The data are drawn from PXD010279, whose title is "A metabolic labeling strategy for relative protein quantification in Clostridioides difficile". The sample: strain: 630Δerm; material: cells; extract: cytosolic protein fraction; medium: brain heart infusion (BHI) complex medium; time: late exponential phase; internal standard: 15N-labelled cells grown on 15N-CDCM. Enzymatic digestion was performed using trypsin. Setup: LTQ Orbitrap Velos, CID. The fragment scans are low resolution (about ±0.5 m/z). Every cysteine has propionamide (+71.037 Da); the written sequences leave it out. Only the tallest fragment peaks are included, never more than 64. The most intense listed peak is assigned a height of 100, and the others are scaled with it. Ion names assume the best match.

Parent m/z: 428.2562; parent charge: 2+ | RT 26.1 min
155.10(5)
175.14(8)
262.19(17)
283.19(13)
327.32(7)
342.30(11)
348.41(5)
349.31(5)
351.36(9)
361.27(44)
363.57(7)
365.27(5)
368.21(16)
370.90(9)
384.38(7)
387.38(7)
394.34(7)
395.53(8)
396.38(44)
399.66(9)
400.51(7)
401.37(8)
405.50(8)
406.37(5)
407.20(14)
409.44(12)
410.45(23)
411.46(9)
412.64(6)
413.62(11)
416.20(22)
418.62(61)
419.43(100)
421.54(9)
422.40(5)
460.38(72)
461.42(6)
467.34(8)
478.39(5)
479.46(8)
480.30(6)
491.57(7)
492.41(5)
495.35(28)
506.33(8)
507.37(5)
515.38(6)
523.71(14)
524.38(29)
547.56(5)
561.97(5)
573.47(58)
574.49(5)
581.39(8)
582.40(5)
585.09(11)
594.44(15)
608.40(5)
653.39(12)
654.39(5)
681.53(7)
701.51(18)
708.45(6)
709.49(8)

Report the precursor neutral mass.
854.498 Da, the result of (m/z minus 1.00728) times 2.

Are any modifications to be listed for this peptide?
The answer is no.

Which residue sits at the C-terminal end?
R, that is, arginine.

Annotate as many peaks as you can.
y1 +R at 175.14, y2 +S at 262.19, y3 +V at 361.27, y4 +V at 460.38, y5 +I at 573.47, y6 +Q at 701.51, y6(2+) at 351.36, b2 +GP at 155.10, b3 +Q at 283.19, b4 +I at 396.38, b5 +V at 495.35, b6 +V at 594.44, b7 +S at 681.53, b5-NH3 at 478.39, a5 at 467.34, precursor-H2O(2+) at 419.43, y4 iso1 at 461.42, y5 iso1 at 574.49

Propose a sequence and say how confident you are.
1. GPQIVVSR (99%)

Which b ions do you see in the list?
b2, b3, b4, b5, b6 and b7.

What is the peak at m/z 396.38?
mz=396.38; ion=b4; description=the first 4 residues (GPQI), charge 1+

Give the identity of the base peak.
The peak at m/z 419.43 is the ion precursor-H2O(2+), which here means the whole peptide after loss of water.